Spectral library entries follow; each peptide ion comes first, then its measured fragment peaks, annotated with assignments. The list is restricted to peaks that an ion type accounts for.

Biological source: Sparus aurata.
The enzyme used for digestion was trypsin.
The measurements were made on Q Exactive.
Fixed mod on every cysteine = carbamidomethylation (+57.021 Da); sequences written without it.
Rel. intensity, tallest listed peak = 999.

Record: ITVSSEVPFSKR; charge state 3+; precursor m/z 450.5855
102.055 149 immonium E
112.087 39 immonium R-NH3
120.081 994 immonium F
175.118 309 y1
187.143 537 a2
197.128 200 b2-H2O
215.138 254 b2
286.102 151 internal SSE-H2O
304.113 146 internal SSE
317.686 173 y5++
367.220 49 y6++
390.243 61 y3
403.180 90 internal VSSE
475.258 47 y8++
518.772 107 y9++
537.312 94 y4
568.307 57 y10++
609.826 57 y11-H2O++
617.337 49 y5-NH3
618.830 148 y11++
634.365 999 y5
733.432 134 y6
862.474 78 y7
949.508 125 y8
1036.537 261 y9
Confidence: confident

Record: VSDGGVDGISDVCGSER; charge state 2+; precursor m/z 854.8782
129.102 189 internal GV-CO
133.042 53 immonium C(cam)
157.096 58 internal GV
158.093 40 y1-NH3
159.112 92 a2
169.096 59 b2-H2O
173.055 39 internal DG
175.118 241 y1
187.107 143 b2
214.117 121 internal GGV
230.076 152 internal DGG
240.133 44 internal GIS-H2O
258.144 53 internal GIS
284.122 65 b3-H2O
304.161 53 y2
317.108 135 internal SDGG
329.143 215 internal DGGV
388.181 180 a5
398.165 196 b5-H2O
416.175 283 b5
448.213 79 y4
487.250 85 a6
515.246 79 b6
608.243 271 y5
630.271 69 b7
707.309 361 y6
800.375 66 b9
822.339 221 y7
909.369 977 y8
1022.453 162 y9
1079.473 683 y10
1194.502 999 y11
1293.572 122 y12
1350.590 100 y13
1407.605 102 y14
1609.671 68 y16
Confidence: confident

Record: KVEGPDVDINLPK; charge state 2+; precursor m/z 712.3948
101.107 106 a1
102.055 105 immonium E
129.102 999 y1-H2O
130.086 124 y1-NH3
147.112 295 y1
210.159 45 b2-H2O
211.143 56 b2-NH3
226.153 132 y2-H2O
228.170 76 b2
244.164 759 y2
339.200 63 b3-H2O
357.211 71 b3
357.247 89 y3
471.289 70 y4
584.373 91 y5
626.310 37 b6
654.301 38 internal PDVDIN
699.399 65 y6
703.877 46 prec-NH3++
725.378 44 b7
798.466 57 y7
840.406 113 b8
1010.539 70 y9
1067.557 155 y10
1179.587 39 y11-NH3
1180.610 144 b11
1196.608 147 y11
1295.666 75 y12
Confidence: confident

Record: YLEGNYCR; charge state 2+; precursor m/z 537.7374
84.045 185 immonium E-H2O
86.097 840 immonium L/I
87.055 87 immonium N
102.055 128 immonium E
112.087 43 immonium R-NH3
133.042 90 immonium C(cam)
136.075 999 immonium Y
158.092 45 y1-NH3
175.118 208 y1
249.158 540 a2
277.153 114 b2
301.112 43 internal EGN
669.273 229 y5
780.304 50 y6-H2O
798.315 404 y6
911.396 76 y7
Confidence: confident

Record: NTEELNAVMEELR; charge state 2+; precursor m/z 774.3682
158.091 170 y1-NH3
175.118 999 y1
188.102 360 a2
198.086 266 b2-H2O
199.070 222 b2-NH3
216.097 795 b2
285.154 180 internal NAV
288.202 417 y2
327.128 167 b3-H2O
457.152 154 b4-NH3
474.181 239 b4
677.325 533 y5
776.393 620 y6
847.430 482 y7
961.472 894 y8
1074.555 675 y9
1203.592 373 y10
1204.598 392 y10 M+1
1332.638 373 y11
Confidence: probable